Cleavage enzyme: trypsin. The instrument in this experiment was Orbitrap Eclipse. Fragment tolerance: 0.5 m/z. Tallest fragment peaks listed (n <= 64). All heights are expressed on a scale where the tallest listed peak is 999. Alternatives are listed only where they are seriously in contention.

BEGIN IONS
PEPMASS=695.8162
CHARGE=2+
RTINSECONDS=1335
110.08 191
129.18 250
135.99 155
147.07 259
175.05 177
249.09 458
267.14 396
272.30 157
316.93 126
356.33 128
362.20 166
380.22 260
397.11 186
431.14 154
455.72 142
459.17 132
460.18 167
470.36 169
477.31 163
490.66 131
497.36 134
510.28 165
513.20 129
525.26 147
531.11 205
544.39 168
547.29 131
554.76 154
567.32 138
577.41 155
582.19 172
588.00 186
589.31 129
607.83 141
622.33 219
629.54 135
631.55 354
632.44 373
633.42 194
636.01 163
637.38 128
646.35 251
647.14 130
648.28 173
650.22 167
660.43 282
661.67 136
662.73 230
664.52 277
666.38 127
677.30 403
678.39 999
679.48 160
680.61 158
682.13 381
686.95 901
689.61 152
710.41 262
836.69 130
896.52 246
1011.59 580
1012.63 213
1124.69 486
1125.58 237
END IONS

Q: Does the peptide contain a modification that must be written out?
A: The answer is no.

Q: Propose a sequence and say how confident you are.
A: {"EHLDGETVYGDR": 0.99}

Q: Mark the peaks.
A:
y1: 175.05
y4: 510.28
y6: 710.41
y8: 896.52
y9: 1011.59
y10: 1124.69
y11(2+): 631.55
b2: 267.14
b3: 380.22
b2-H2O: 249.09
b3-H2O: 362.20
b4-H2O: 477.31
precursor-H2O(2+): 686.95
Imm-H: 110.08
y9 isotope: 1012.63
y10 isotope: 1125.58

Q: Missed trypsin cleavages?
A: No, none.

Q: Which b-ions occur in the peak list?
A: b2 and b3.